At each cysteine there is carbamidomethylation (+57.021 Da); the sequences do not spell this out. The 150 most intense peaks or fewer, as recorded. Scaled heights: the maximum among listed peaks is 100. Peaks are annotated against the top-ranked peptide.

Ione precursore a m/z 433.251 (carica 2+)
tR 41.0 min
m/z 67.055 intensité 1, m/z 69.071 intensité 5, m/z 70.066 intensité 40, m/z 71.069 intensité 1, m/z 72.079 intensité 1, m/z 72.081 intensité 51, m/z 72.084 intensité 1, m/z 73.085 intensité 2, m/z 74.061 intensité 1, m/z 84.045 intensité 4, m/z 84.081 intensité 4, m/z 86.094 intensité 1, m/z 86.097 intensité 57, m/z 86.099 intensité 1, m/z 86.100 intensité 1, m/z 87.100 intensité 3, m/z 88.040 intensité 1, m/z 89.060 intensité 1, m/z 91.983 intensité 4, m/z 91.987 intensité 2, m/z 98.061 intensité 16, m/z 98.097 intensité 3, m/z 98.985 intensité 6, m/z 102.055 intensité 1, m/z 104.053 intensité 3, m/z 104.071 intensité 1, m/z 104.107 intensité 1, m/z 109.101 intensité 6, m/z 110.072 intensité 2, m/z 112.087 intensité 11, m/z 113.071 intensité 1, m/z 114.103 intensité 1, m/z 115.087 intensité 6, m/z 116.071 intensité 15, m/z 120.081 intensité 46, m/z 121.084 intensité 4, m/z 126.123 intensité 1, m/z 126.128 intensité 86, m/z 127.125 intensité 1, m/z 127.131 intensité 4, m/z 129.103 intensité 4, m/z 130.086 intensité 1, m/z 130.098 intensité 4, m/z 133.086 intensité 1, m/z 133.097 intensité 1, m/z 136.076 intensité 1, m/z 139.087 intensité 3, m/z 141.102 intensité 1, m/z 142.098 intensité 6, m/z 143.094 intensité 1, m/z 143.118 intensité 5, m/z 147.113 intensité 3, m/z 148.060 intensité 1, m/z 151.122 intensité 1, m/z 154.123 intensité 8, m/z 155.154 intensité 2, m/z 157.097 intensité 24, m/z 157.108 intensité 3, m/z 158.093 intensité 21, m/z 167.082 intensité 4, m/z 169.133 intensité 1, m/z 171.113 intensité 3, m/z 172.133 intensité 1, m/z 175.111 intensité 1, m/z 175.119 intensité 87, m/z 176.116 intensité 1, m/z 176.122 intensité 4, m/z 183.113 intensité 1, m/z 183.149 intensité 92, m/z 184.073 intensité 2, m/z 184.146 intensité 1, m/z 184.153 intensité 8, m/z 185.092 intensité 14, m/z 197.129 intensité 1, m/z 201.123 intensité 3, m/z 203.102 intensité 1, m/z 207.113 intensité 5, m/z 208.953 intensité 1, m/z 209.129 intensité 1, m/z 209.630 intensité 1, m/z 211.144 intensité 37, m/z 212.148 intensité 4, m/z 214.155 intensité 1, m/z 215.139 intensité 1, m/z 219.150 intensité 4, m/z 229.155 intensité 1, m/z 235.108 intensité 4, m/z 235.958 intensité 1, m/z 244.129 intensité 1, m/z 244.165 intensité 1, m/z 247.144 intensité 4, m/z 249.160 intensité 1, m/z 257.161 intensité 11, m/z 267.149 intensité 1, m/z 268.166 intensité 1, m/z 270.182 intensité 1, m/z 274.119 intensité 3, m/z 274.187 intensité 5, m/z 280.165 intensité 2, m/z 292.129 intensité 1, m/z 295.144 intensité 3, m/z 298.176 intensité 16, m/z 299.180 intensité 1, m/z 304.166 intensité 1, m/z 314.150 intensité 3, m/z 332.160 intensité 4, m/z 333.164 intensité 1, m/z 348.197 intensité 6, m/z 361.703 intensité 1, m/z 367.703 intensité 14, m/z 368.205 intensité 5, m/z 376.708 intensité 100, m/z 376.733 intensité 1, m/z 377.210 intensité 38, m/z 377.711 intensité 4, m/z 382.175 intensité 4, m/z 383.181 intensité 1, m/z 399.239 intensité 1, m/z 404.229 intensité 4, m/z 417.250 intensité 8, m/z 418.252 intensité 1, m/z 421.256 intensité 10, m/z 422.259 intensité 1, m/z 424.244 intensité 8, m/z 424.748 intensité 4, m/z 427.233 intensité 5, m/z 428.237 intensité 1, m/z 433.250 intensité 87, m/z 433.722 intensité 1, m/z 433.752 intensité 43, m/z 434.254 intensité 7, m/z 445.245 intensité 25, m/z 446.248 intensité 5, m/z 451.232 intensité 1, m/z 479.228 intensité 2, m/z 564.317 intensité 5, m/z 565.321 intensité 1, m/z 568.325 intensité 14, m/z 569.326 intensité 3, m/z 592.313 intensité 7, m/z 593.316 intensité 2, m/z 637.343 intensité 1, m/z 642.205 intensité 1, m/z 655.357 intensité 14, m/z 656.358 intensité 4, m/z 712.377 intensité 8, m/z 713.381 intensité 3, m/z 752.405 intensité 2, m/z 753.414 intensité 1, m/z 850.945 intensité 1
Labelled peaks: 175.12: y1, 274.19: y2, 421.26: y3, 655.36: y5, 752.41: y6, 376.71: y6 2+, 211.14: b2, 445.25: b4, 592.31: b5, 157.11: y1-H2O, 158.09: y1-NH3, 257.16: y2-NH3, 404.23: y3-NH3, 427.23: b4-H2O, 183.15: a2, 417.25: a4, 564.32: a5, 424.24: p-H2O 2+, 433.25: p 2+, 207.11: int. AY-CO, 219.15: int. FV-CO, 235.11: int. AY, 247.14: int. FV, 332.16: int. PAY, 382.18: int. AYF, 479.23: int. PAYF, 70.07: P immonium, 72.08: V immonium, 86.10: L/I immonium, 112.09: R-NH3 immonium, 120.08: F immonium, 136.08: Y immonium, 71.07: P immonium 13C, 73.09: V immonium 13C, 87.10: L/I immonium 13C, 121.08: F immonium 13C, 176.12: y1 13C, 184.15: a2 13C, 212.15: b2 13C, 333.16: int. PAY 13C, 377.21: y6 2+ 13C, 377.71: y6 2+ 13C2, 383.18: int. AYF 13C, 418.25: a4 13C, 422.26: y3 13C, 424.75: p-H2O 2+ 13C, 428.24: b4-H2O 13C, 433.75: p 2+ 13C, 434.25: p 2+ 13C2, 446.25: b4 13C, 565.32: a5 13C, 593.32: b5 13C, 656.36: y5 13C, 753.41: y6 13C
Best match: IPAYFVR - fair, 80%
Precursor neutral mass: 864.487 Da

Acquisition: Sample conditions: organism: Vibrio anguillarum. Peptides were generated by digestion with trypsin. The fragmentation method was HCD, and the measurements were made on Q Exactive.